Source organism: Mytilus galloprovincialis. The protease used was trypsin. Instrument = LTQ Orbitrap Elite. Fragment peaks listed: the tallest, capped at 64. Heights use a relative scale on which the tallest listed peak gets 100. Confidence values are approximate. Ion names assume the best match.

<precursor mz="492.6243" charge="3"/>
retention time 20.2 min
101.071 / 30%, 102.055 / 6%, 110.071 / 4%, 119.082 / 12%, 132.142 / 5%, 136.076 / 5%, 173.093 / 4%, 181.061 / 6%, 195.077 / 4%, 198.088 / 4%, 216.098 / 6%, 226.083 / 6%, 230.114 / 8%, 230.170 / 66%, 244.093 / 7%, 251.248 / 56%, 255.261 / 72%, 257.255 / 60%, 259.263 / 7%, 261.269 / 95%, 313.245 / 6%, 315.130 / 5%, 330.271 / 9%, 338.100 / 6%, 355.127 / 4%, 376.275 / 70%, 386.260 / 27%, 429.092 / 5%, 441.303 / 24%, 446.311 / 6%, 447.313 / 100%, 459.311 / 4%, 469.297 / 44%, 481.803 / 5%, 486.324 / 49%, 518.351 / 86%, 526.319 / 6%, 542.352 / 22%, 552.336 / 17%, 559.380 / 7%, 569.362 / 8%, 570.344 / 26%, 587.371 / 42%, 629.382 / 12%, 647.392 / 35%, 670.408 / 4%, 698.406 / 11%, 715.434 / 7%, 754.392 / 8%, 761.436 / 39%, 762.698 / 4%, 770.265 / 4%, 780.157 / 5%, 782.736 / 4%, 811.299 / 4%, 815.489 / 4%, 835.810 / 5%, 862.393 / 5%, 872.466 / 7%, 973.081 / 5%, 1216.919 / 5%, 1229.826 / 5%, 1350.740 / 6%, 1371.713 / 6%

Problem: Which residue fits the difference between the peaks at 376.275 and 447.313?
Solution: The peaks are 71.038 apart, matching alanine (A) with residue mass 71.037.

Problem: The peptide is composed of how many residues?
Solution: It has 9 residues.

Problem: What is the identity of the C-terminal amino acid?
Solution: The residue is lysine (K).

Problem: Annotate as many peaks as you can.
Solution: y1 (376.275), y2 (447.313), y3 (518.351), y4 (647.392), y5 (761.436), b2 (486.324), b3 (587.371), b4 (715.434), y4-H2O (629.382), y6-NH3 (872.466), b2-NH3 (469.297), b3-H2O (569.362), b3-NH3 (570.344), b4-NH3 (698.406), a1 (101.071), a3 (559.380), int NE-CO (216.098), int NE-H2O (226.083), int TQ (230.114), int NE (244.093), int NEA (315.130), int K(tmt)T-H2O (441.303), int K(tmt)T (459.311), imm(E) (102.055), whole tag (230.170)

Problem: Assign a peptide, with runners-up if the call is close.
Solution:
  QK(tmt)TQNEAAK(tmt) | near certain

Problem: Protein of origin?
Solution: VWFA domain-containing protein (MGAL_10B052808, A0A8B6CB10), residues 166 to 174.

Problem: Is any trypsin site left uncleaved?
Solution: Total missed: 1 (after K2).

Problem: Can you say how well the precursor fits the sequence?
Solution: We calculate m/z 492.6243, so the error is +0.1 ppm.